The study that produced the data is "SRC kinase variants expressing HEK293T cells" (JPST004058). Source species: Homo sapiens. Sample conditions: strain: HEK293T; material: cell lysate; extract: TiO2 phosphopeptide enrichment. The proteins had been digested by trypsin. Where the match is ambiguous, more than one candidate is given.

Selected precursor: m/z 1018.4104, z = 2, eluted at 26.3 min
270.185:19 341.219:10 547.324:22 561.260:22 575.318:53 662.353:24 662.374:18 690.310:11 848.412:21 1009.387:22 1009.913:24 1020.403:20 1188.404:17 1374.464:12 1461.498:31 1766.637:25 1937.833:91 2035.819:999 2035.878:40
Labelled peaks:
561.260,y4
690.310,y5
1188.404,y9
1374.464,y11
1461.498,y12
1766.637,y15
270.185,b3
341.219,b4
575.318,b6
662.353,b7
848.412,b9
547.324,a6
2035.819,p
Suggested sequence: GLVAAYSGES(+79.97)DSEEEQER, 0.45; alternatively GLVAAYSGESDS(+79.97)EEEQER, 0.40
From protein: RNA-binding protein 10 (RBM10, P98175) | Taxon: Homo sapiens